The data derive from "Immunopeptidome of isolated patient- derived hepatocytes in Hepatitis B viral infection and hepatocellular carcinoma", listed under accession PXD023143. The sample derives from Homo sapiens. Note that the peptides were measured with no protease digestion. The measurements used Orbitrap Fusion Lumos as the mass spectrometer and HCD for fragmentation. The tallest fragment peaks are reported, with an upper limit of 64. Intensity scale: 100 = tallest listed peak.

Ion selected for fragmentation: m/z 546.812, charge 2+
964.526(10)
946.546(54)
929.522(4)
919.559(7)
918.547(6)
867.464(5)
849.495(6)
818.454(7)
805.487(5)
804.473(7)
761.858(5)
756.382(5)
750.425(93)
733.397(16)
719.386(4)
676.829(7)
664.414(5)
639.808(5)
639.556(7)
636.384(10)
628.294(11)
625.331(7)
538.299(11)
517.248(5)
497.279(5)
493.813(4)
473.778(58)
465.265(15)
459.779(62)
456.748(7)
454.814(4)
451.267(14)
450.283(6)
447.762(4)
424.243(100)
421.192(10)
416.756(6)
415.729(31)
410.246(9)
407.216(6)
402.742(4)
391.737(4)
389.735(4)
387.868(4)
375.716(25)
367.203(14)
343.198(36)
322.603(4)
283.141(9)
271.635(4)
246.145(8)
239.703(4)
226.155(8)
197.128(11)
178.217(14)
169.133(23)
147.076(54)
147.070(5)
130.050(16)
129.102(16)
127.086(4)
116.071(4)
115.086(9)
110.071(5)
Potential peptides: {"KPKNPANPVQ": 0.99}
PTMs: none
Theoretical neutral mass: 1091.6087 Da
Explained intensity: 69%
Bonds covered: 7 of 9
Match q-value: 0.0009
Residues whose order the peaks leave open: K3-N4, P5-A6
Explained peaks: y1 = 147.08; y2 = 246.15; y3 = 343.20; y6 = 625.33; y8 = 867.46; y9 = 964.53; b2 = 226.16; b6 = 636.38; b7 = 750.43; b7(2+) = 375.72; b8(2+) = 424.24; b9 = 946.55; b9(2+) = 473.78; y1-17 = 130.05; b4-18 = 450.28; b4-17 = 451.27; b7-17 = 733.40; b7-17(2+) = 367.20; b8-17(2+) = 415.73; b9-17 = 929.52; b9-17(2+) = 465.27; a9 = 918.55; parent-17(2+) = 538.30; int. PV-28 = 169.13; int. PV = 197.13; int. NPA = 283.14